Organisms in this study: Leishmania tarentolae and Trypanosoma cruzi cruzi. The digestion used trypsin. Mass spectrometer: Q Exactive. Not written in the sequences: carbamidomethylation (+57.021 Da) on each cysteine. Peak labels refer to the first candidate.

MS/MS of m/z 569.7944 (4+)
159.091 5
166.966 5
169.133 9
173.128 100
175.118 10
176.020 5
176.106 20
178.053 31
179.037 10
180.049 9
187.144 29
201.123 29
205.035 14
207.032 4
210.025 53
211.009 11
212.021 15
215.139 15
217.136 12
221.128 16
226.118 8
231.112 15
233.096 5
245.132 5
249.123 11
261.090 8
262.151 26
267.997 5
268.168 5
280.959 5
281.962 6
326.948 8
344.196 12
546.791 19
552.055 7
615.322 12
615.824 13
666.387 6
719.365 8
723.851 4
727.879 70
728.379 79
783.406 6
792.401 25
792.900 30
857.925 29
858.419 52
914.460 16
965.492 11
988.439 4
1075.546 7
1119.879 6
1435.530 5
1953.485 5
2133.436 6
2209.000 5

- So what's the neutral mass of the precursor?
  A neutral mass of 2275.148 Da follows from (m/z − 1.00728) × 4.

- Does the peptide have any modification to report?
  None.

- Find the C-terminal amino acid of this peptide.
  Arginine [R].

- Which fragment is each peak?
  175.118 = y1, 262.151 = y2, 546.791 = y9^2+, 615.322 = y10^2+, 727.879 = y12^2+, 792.401 = y13^2+, 857.925 = y14^2+, 914.460 = y15^2+, 201.123 = b2, 792.900 = b13^2+, 1075.546 = y9-NH3, 719.365 = y12-NH3^2+, 173.128 = a2, 187.144 = internal TL-CO, 215.139 = internal TL, 217.136 = internal LM-CO, 221.128 = internal FT-CO, 226.118 = internal PQ, 231.112 = internal FT-H2O, 233.096 = internal ME-CO, 245.132 = internal LM, 249.123 = internal FT, 261.090 = internal ME, 615.824 = y10^2+ isotope, 728.379 = y12^2+ isotope, 858.419 = y14^2+ isotope

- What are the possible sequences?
  SLFTLMEPQHPFRSTLESR 0.99

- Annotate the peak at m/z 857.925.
  The peak at m/z 857.925 is y14^2+: the last 14 residues (MEPQHPFRSTLESR), charge 2+.

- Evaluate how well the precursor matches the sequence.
  A theoretical m/z of 569.7928 puts the error at +2.9 ppm.

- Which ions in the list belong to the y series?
  y1, y2, y9, y10, y12, y13, y14 and y15.

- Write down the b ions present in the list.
  b2 and b13.